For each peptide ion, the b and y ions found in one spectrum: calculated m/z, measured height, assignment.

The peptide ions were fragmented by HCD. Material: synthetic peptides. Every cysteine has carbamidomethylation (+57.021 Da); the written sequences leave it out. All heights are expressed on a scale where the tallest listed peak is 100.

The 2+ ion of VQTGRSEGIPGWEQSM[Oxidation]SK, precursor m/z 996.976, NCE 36
[147.113, 12] (y1)
[228.134, 10] (b2)
[234.145, 26] (y2)
[381.180, 8] (y3)
[468.212, 17] (y4)
[542.305, 9] (b5)
[596.271, 10] (y5)
[725.313, 6] (y6)
[758.379, 19] (b7)
[815.401, 31] (b8)
[928.485, 100] (b9)
[1065.467, 16] (y9)
[1082.559, 24] (b11)
[1268.638, 20] (b12)
[1397.681, 29] (b13)
[1525.739, 12] (b14)
[1612.771, 5] (b15)

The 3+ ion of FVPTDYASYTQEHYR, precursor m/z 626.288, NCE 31
[175.119, 20] (y1)
[238.124, 5] (y3²⁺)
[247.144, 46] (b2)
[338.182, 26] (y2)
[366.675, 3] (y5²⁺)
[417.199, 12] (y6²⁺)
[475.241, 43] (y3)
[498.730, 11] (y7²⁺)
[542.246, 26] (y8²⁺)
[577.765, 26] (y9²⁺)
[604.284, 36] (y4)
[659.297, 33] (y10²⁺)
[716.810, 57] (y11²⁺)
[732.342, 45] (y5)
[767.334, 62] (y12²⁺)
[770.341, 3] (b13²⁺)
[815.860, 100] (y13²⁺)
[833.390, 68] (y6)
[996.453, 46] (y7)
[1083.485, 96] (y8)
[1154.522, 50] (y9)
[1317.586, 14] (y10)
[1432.613, 20] (y11)
[1533.661, 8] (y12)

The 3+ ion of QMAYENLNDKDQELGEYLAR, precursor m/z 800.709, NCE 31
[175.119, 26] (y1)
[246.156, 13] (y2)
[260.106, 20] (b2)
[331.143, 20] (b3)
[359.240, 11] (y3)
[522.303, 29] (y4)
[651.346, 13] (y5)
[661.341, 13] (y11²⁺)
[708.367, 100] (y6)
[718.854, 10] (y12²⁺)
[775.876, 16] (y13²⁺)
[821.452, 58] (y7)
[832.418, 22] (y14²⁺)
[850.376, 2] (b7)
[889.439, 20] (y15²⁺)
[950.494, 31] (y8)
[953.961, 19] (y16²⁺)
[1035.492, 19] (y17²⁺)
[1071.011, 25] (y18²⁺)
[1078.553, 26] (y9)
[1136.531, 6] (y19²⁺)
[1193.580, 36] (y10)
[1321.675, 9] (y11)
[1436.702, 9] (y12)
[1550.745, 12] (y13)

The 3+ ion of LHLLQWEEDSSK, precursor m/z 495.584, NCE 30
[147.113, 13] (y1)
[234.145, 15] (y2)
[251.150, 51] (b2)
[303.192, 2] (b5²⁺)
[321.177, 31] (y3)
[364.234, 81] (b3)
[396.232, 3] (b6²⁺)
[436.204, 32] (y4)
[440.688, 2] (y7²⁺)
[477.318, 44] (b4)
[565.246, 100] (y5)
[605.377, 57] (b5)
[694.289, 77] (y6)
[791.456, 24] (b6)
[880.368, 48] (y7)
[920.499, 3] (b7)

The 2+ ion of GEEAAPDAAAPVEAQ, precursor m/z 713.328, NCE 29
[147.076, 70] (y1)
[187.071, 29] (b2)
[218.114, 44] (y2)
[316.114, 24] (b3)
[347.156, 13] (y3)
[387.151, 26] (b4)
[446.225, 2] (y4)
[458.188, 31] (b5)
[543.277, 100] (y5)
[555.241, 5] (b6)
[614.314, 39] (y6)
[670.268, 4] (b7)
[685.352, 4] (y7)
[741.305, 12] (b8)
[756.389, 1] (y8)
[812.342, 16] (b9)
[883.379, 19] (b10)
[968.468, 40] (y10)
[1039.505, 3] (y11)
[1079.500, 2] (b12)
[1208.543, 4] (b13)
[1279.580, 3] (b14)

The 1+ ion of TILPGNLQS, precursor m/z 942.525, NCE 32
[215.139, 20] (b2)
[234.108, 7] (y2)
[328.223, 5] (b3)
[347.193, 3] (y3)
[596.340, 3] (b6)
[615.310, 100] (y6)
[709.424, 4] (b7)
[728.394, 17] (y7)

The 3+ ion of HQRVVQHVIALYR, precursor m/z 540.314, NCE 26
[175.119, 7] (y1)
[266.125, 3] (b2)
[310.685, 5] (b5²⁺)
[338.182, 2] (y2)
[374.714, 24] (b6²⁺)
[436.261, 18] (y7²⁺)
[443.244, 100] (b7²⁺)
[451.266, 5] (y3)
[492.778, 95] (b8²⁺)
[500.290, 2] (y8²⁺)
[521.294, 3] (b4)
[522.303, 31] (y4)
[549.320, 19] (b9²⁺)
[549.825, 11] (y9²⁺)
[584.839, 13] (b10²⁺)
[620.363, 5] (b5)
[635.388, 94] (y5)
[641.381, 4] (b11²⁺)
[677.409, 7] (y11²⁺)
[722.912, 1] (b12²⁺)
[734.456, 30] (y6)
[741.439, 21] (y12²⁺)
[748.421, 22] (b6)
[871.515, 8] (y7)
[885.480, 5] (b7)
[999.573, 1] (y8)